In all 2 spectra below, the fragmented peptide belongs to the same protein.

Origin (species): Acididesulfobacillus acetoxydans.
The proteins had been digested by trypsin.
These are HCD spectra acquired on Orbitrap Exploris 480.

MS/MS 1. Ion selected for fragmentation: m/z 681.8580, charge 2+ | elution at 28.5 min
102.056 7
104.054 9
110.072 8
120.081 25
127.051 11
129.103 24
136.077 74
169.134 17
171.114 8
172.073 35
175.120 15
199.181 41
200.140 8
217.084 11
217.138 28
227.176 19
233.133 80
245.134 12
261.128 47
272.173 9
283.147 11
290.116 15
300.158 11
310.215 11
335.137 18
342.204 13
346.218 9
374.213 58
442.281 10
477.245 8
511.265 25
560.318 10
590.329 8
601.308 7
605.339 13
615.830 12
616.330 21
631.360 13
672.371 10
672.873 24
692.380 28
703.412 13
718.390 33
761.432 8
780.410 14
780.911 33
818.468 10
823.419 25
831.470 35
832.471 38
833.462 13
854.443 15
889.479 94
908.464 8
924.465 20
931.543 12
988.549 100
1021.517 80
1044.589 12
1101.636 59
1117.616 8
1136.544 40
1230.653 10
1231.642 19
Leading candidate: LLDPTMSYGLPR, 90%
Interpreted peaks: 104.054 [imm(M)], 136.077 [imm(Y)], 175.120 [y1], 199.181 [a2], 227.176 [b2], 272.173 [y2], 342.204 [b3], 442.281 [y4], 511.265 [y9++], 605.339 [y5], 692.380 [y6], 823.419 [y7], 924.465 [y8], 1021.517 [y9], 1136.544 [y10]
Likely also present: GNYFSELGENVISAKQER, charge 3, m/z 681.01; its peaks: 172.073 [b2], 335.137 [b3], 560.318 [y4], 718.390 [y6], 831.470 [y7], 1044.589 [y9], 1230.653 [y11]

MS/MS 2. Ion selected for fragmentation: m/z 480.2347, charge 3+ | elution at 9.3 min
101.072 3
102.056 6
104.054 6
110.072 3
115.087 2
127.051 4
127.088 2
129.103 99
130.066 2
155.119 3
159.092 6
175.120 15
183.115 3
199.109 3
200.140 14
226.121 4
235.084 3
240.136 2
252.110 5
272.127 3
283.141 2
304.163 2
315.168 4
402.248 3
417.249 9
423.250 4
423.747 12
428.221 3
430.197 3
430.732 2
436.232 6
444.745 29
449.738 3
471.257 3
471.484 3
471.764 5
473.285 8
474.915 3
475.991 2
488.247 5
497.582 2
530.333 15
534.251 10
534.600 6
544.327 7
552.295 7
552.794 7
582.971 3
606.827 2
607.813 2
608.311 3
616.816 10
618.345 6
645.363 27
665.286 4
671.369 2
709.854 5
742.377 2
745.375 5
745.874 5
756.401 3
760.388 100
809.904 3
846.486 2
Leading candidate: NHPGQMETAANIR, 99%
Interpreted peaks: 101.072 [imm(Q)], 102.056 [imm(E)], 104.054 [imm(M)], 110.072 [imm(H)], 175.120 [y1], 235.084 [b2-NH3], 252.110 [b2], 402.248 [y3], 473.285 [y4], 534.251 [b5], 544.327 [y5], 645.363 [y6], 665.286 [b6], 756.401 [y7-H2O]
Likely also present: AKDDILER, charge 2, m/z 480.26; its peaks: 200.140 [b2], 304.163 [y2], 315.168 [b3], 417.249 [y3], 430.197 [b4], 530.333 [y4], 760.388 [y6]

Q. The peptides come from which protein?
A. Fumarase/histidase, N-terminal (DEACI_1139, A0A8S0XAZ0).

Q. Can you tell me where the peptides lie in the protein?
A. NHPGQMETAANIR (264-276), LLDPTMSYGLPR (393-404).

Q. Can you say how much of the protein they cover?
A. In residues: 25 of 539, or 5%.